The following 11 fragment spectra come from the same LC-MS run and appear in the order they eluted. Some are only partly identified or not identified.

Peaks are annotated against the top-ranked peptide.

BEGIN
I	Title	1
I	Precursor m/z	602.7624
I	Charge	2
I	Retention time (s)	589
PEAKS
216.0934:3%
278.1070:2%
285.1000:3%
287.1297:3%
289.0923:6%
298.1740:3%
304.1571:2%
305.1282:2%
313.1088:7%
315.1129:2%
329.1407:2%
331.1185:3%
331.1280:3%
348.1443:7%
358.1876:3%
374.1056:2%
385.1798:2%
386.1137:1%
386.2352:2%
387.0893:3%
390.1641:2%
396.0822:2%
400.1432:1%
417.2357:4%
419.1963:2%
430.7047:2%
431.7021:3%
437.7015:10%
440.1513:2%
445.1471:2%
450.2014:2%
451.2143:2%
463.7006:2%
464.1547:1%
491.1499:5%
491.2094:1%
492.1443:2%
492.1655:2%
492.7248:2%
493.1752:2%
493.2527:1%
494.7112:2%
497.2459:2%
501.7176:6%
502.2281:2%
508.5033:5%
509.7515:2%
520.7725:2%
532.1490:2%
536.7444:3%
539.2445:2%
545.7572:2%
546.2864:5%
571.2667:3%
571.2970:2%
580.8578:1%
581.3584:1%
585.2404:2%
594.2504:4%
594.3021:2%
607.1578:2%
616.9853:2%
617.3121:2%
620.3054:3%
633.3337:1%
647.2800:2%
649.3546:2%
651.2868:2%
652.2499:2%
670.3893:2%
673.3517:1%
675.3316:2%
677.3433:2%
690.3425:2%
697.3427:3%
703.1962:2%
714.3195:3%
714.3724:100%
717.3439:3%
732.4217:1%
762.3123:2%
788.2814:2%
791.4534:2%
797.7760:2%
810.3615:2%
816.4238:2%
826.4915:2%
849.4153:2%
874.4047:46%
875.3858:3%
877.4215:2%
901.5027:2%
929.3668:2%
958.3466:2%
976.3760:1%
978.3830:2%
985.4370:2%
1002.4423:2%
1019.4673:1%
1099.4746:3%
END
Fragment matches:
| m/z | ion |
|---|---|
| 304.1571 | y2 +ER |
| 417.2357 | y3 +I |
| 546.2864 | y4 +E |
| 617.3121 | y5 +A |
| 714.3724 | y6 +P |
| 874.4047 | y7 +C[Carbamidomethyl] |
| 437.7015 | y7 2+ |
| 1002.4423 | y8 +Q |
| 331.1280 | b3 +DSQ |
| 491.1499 | b4 +C[Carbamidomethyl] |
| 788.2814 | b7 +PAE |
| 287.1297 | y2-NH3 |
| 697.3427 | y6-NH3 |
| 985.4370 | y8-NH3 |
| 492.7248 | y8-H2O 2+ |
| 536.7444 | y9-NH3 2+ |
| 313.1088 | b3-H2O |
| 594.2504 | precursor-NH3 2+ |
| 289.0923 | int QC[Carbamidomethyl] |
Shortlist:
  DSQC[Carbamidomethyl]PAEIER (confident)

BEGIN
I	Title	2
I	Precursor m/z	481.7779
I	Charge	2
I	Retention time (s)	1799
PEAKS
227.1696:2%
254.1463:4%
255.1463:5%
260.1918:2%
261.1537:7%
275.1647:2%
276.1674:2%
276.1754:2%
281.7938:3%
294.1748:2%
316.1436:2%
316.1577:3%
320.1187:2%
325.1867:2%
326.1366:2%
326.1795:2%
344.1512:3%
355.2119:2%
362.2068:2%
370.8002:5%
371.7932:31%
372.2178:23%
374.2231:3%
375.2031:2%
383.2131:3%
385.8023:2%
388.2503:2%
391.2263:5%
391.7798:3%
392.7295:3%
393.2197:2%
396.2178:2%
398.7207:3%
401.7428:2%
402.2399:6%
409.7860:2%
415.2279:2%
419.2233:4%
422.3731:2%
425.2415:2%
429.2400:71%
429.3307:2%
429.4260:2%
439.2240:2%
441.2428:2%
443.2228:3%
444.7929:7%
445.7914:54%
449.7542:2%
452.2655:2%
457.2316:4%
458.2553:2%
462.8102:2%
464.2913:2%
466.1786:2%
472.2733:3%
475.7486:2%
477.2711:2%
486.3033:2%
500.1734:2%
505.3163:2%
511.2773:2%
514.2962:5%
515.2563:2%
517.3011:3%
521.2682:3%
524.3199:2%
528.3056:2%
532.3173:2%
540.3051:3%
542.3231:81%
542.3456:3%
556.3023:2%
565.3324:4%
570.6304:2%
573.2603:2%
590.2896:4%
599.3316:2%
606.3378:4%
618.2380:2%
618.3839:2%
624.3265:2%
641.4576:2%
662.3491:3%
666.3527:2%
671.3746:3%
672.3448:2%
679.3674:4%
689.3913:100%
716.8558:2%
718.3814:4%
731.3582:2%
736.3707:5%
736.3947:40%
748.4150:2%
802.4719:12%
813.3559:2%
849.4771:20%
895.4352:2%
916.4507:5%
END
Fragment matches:
| m/z | ion |
|---|---|
| 275.1647 | y3 +GAK |
| 372.2178 | y4 +P |
| 429.2400 | y5 +G |
| 542.3231 | y6 +I |
| 689.3913 | y7 +F |
| 802.4719 | y8 +L |
| 401.7428 | y8 2+ |
| 452.2655 | y9 2+ +T |
| 419.2233 | b4 |
| 254.1463 | b3-H2O |
| 514.2962 | b5-H2O |
| 391.2263 | a4 |
| 415.2279 | int FIGP |
Shortlist:
  GTLFIGPGAK selected as M+2 (confident)

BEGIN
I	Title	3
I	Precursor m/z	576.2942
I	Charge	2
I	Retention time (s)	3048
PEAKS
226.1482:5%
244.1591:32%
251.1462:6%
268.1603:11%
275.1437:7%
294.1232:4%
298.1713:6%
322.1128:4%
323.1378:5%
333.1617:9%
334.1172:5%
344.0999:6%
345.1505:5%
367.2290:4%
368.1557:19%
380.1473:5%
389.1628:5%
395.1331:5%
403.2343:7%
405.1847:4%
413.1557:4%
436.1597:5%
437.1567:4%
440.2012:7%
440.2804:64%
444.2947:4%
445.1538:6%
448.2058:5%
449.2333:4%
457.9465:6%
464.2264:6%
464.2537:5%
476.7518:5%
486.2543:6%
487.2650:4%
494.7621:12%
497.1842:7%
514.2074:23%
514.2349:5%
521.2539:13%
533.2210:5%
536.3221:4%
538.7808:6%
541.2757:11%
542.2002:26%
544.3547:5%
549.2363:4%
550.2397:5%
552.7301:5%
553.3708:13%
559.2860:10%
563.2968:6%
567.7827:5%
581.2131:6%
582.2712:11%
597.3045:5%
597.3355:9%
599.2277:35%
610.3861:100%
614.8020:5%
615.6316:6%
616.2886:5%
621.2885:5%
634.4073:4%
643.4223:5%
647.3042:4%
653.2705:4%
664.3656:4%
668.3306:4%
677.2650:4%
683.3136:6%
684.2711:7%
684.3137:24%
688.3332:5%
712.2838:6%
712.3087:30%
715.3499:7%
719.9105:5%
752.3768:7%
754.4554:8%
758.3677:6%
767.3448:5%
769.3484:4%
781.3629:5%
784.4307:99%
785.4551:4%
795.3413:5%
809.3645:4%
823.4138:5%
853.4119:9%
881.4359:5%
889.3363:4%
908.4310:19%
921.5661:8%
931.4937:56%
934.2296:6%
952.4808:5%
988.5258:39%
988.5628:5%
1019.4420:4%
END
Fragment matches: none
Shortlist: no peptide assigned

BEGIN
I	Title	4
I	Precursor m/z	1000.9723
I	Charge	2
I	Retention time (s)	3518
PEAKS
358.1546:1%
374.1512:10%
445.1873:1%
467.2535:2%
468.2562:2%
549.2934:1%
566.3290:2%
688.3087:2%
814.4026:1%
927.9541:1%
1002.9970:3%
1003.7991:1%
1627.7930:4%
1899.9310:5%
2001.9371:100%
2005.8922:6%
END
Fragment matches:
| m/z | ion |
|---|---|
| 374.1512 | y3 +PEE |
| 445.1873 | y4 +A |
| 688.3087 | y6 +DK |
| 467.2535 | b5 |
| 566.3290 | b6 +V |
| 1627.7930 | b15 |
| 814.4026 | b15 2+ |
| 549.2934 | b6-NH3 |
Shortlist:
  VPGNVVENFEDIDKAPEE (probable)

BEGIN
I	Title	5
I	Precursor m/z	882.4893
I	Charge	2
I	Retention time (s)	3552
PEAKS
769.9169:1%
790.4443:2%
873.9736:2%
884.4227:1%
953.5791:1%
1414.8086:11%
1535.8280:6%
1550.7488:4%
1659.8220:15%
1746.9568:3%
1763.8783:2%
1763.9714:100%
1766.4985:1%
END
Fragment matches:
| m/z | ion |
|---|---|
| 953.5791 | y8 |
| 1414.8086 | y12 |
| 1535.8280 | b13 |
| 873.9736 | precursor-NH3 2+ |
| 1763.9714 | precursor |
Shortlist:
  VSYPINHIENIVRPI (possible)

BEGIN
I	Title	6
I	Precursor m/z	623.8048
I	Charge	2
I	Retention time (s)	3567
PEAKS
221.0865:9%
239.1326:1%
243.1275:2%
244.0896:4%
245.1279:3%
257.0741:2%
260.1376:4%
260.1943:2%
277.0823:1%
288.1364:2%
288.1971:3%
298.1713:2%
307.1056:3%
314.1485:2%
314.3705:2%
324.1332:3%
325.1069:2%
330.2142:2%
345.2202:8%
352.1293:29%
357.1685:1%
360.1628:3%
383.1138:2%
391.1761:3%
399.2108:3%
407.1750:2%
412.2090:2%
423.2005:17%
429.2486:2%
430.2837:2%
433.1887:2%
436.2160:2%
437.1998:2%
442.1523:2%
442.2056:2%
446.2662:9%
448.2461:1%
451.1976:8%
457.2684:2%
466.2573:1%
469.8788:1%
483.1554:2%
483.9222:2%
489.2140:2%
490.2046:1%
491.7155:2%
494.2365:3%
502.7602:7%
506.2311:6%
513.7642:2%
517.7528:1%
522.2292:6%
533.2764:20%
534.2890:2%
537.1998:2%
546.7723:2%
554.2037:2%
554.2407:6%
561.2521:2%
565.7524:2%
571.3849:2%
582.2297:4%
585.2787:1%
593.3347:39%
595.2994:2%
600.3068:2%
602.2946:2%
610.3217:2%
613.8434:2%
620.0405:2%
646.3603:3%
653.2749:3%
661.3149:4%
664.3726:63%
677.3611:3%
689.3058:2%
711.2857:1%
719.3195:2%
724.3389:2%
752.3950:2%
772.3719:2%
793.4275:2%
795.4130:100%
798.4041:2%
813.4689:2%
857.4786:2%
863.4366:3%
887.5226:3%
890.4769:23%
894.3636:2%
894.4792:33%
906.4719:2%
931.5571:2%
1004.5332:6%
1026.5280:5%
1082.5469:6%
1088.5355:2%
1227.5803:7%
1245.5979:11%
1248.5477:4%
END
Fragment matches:
| m/z | ion |
|---|---|
| 288.1971 | y2 +IR |
| 345.2202 | y3 +G |
| 446.2662 | y4 +T |
| 593.3347 | y5 +F |
| 664.3726 | y6 +A |
| 795.4130 | y7 +M |
| 894.4792 | y8 +V |
| 1082.5469 | y10 +GM |
| 352.1293 | b3 +YGM |
| 451.1976 | b4 +V |
| 582.2297 | b5 +M |
| 653.2749 | b6 +A |
| 646.3603 | y6-H2O |
| 433.1887 | b4-H2O |
| 324.1332 | a3 |
| 423.2005 | a4 |
| 554.2407 | a5 |
| 1245.5979 | precursor |
| 288.1364 | int GMV |
Shortlist:
  YGMVMAFTGIR selected as M+1 (confident)

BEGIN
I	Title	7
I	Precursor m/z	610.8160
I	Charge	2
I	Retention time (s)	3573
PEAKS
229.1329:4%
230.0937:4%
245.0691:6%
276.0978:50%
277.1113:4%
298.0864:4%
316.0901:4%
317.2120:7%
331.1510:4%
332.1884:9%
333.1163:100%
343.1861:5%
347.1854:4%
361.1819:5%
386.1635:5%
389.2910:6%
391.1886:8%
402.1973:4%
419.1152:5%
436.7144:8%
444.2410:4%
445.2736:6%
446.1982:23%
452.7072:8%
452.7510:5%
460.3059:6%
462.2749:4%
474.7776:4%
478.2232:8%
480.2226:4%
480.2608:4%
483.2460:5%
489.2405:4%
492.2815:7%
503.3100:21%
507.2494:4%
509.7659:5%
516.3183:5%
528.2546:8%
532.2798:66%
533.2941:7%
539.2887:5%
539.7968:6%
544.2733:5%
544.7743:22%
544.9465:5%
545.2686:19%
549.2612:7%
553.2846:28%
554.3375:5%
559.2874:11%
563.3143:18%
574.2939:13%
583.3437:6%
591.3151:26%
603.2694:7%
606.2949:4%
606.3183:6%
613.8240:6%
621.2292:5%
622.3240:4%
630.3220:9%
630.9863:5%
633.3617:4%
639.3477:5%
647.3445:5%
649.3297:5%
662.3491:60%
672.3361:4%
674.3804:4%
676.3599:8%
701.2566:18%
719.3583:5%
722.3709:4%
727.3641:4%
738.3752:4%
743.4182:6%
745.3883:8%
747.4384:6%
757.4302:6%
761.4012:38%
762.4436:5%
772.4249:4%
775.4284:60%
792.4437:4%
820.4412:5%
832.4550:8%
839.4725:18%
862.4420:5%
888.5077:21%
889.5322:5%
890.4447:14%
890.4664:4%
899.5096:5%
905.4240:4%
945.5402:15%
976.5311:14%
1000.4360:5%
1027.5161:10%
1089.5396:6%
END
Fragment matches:
| m/z | ion |
|---|---|
| 276.0978 | y2 +PC[Carbamidomethyl] |
| 333.1163 | y3 +G |
| 446.1982 | y4 +I |
| 559.2874 | y5 +I |
| 630.3220 | y6 +A |
| 743.4182 | y7 +L |
| 890.4664 | y8 +F |
| 478.2232 | b4 |
| 591.3151 | b5 +L |
| 662.3491 | b6 +A |
| 775.4284 | b7 +I |
| 888.5077 | b8 +I |
| 945.5402 | b9 +G |
| 574.2939 | b5-NH3 |
| 757.4302 | b7-H2O |
| 563.3143 | a5 |
| 445.2736 | int FLAI |
Shortlist:
  SDKFLAIIGPC[Carbamidomethyl] (confident)

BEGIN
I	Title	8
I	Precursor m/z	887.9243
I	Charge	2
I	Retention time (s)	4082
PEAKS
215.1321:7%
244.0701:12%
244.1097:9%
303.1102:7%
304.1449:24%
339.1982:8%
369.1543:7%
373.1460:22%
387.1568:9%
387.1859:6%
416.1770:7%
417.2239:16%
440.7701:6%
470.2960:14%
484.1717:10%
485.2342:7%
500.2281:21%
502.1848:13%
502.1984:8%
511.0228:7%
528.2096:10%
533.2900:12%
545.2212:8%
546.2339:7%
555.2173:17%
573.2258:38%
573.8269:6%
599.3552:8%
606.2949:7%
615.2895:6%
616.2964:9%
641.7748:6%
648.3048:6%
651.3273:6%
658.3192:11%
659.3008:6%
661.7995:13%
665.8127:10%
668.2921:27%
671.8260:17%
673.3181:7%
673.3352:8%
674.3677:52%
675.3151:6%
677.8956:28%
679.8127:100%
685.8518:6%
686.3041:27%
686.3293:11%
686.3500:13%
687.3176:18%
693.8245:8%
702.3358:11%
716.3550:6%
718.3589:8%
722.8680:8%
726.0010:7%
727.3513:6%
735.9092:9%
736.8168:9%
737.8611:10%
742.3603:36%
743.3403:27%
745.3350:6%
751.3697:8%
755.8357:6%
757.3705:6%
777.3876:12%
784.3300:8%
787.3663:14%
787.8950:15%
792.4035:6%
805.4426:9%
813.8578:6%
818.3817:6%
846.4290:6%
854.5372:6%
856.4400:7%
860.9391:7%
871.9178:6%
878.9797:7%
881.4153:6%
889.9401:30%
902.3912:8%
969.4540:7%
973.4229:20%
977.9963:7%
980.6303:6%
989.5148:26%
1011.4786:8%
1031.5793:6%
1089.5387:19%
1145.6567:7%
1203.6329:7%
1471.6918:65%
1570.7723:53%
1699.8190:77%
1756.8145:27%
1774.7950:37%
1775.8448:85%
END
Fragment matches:
| m/z | ion |
|---|---|
| 304.1449 | y3 +VEG |
| 674.3677 | y6 +KEL |
| 1089.5387 | y10 |
| 787.8950 | y14 2+ |
| 502.1984 | b4 |
| 573.2258 | b5 +A |
| 686.3041 | b6 +L |
| 787.3663 | b7 +T |
| 902.3912 | b8 +D |
| 973.4229 | b9 +A |
| 615.2895 | b11 2+ +QK |
| 679.8127 | b12 2+ +E |
| 1471.6918 | b13 +L |
| 1570.7723 | b14 +V |
| 1699.8190 | b15 +E |
| 856.4400 | y8-NH3 |
| 685.8518 | y13-H2O 2+ |
| 686.3293 | y13-NH3 2+ |
| 369.1543 | b3-H2O |
| 555.2173 | b5-H2O |
| 668.2921 | b6-H2O |
| 606.2949 | b11-H2O 2+ |
| 727.3513 | b13-H2O 2+ |
| 777.3876 | b14-NH3 2+ |
| 658.3192 | a6 |
| 416.1770 | int TDAQ |
| 470.2960 | int KELV |
Shortlist:
  EAWDALTDAQKELVEG (confident)

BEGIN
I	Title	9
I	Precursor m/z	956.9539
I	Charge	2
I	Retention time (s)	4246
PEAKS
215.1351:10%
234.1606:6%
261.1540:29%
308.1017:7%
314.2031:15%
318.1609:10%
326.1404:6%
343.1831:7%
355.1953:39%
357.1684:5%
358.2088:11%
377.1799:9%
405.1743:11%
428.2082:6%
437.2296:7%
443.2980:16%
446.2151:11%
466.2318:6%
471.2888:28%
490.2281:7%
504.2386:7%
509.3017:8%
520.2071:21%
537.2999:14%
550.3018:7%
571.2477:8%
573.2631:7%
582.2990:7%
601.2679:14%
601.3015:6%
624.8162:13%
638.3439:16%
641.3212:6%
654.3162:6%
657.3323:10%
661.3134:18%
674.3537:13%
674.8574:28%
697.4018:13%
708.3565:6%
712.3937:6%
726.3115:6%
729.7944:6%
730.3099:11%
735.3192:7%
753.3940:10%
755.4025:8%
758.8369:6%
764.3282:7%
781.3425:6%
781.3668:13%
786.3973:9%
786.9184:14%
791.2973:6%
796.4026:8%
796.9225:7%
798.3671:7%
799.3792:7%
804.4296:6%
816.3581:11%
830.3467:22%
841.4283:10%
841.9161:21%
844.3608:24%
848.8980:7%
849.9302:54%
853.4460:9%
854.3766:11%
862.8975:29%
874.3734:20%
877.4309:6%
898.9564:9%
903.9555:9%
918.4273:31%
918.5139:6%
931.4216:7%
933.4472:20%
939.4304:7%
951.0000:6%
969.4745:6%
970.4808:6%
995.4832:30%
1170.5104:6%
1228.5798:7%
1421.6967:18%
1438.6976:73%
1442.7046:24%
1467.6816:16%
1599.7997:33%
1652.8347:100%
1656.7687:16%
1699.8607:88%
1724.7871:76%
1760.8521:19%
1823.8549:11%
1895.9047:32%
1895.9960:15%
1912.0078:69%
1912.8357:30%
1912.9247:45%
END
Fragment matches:
| m/z | ion |
|---|---|
| 318.1609 | y3 +EVA |
| 446.2151 | y4 +Q |
| 918.4273 | y8 |
| 261.1540 | b2 +FL |
| 537.2999 | b4 +LY |
| 638.3439 | b5 +T |
| 995.4832 | b8 +NEN |
| 1467.6816 | b12 |
| 1724.7871 | b14 +QE |
| 1823.8549 | b15 +V |
| 428.2082 | y4-H2O |
Shortlist:
  FLLYTNENPNNFQEVA (probable)

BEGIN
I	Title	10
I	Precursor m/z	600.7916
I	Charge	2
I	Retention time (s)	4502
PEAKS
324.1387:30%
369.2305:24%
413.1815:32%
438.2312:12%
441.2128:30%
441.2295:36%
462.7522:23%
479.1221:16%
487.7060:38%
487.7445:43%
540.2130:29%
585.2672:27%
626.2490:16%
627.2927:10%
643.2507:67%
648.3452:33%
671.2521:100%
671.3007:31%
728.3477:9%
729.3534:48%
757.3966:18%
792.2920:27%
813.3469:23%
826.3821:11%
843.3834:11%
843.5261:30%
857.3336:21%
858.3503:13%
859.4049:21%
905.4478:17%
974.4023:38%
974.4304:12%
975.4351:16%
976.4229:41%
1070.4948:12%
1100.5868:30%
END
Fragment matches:
| m/z | ion |
|---|---|
| 441.2295 | y3 +HWV |
| 627.2927 | y4 +W |
| 728.3477 | y5 +T |
| 843.3834 | y6 +D |
| 974.4304 | y7 +M |
| 487.7060 | y7 2+ |
| 413.1815 | y6-H2O 2+ |
Shortlist:
  LIMDTWHWV (probable)

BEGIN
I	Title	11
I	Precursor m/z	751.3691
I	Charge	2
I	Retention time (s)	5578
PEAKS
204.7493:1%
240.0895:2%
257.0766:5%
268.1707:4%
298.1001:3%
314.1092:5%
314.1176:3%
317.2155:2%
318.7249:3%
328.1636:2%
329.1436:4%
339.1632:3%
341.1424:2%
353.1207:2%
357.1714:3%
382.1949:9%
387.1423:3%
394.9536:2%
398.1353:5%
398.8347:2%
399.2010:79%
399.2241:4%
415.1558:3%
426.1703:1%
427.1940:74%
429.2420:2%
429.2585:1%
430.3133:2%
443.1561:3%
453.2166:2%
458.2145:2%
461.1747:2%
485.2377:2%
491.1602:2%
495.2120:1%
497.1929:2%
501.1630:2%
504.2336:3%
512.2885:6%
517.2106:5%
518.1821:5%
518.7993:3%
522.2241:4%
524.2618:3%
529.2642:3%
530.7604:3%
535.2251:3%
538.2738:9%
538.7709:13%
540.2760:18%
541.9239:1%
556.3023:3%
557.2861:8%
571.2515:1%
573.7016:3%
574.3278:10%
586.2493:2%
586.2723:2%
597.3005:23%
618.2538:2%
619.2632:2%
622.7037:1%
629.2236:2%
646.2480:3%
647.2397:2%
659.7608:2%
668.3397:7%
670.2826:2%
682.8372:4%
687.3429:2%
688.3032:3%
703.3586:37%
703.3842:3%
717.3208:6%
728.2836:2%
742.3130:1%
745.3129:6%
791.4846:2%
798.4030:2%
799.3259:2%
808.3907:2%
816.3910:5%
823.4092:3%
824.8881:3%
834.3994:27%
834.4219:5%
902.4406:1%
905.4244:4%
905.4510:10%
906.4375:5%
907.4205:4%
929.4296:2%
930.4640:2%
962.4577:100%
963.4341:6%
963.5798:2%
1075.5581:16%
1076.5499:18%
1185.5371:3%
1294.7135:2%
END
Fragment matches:
| m/z | ion |
|---|---|
| 317.2155 | y3 +VAK |
| 574.3278 | y5 +QE |
| 703.3586 | y6 +E |
| 834.3994 | y7 +M |
| 905.4510 | y8 +A |
| 453.2166 | y8 2+ |
| 962.4577 | y9 +G |
| 1075.5581 | y10 +I |
| 538.2738 | y10 2+ |
| 314.1176 | b3 +C[Pyro-carbamidomethyl]IG |
| 427.1940 | b4 +I |
| 540.2760 | b5 +I |
| 597.3005 | b6 +G |
| 668.3397 | b7 +A |
| 1185.5371 | b11 |
| 429.2420 | y4-NH3 |
| 556.3023 | y5-H2O |
| 557.2861 | y5-NH3 |
| 816.3910 | y7-H2O |
| 529.2642 | y10-H2O 2+ |
| 399.2010 | a4 |
| 512.2885 | a5 |
Shortlist:
  C[Pyro-carbamidomethyl]IGIIGAMEQEVAK (likely)

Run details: Peptides were produced with trypsin as the protease.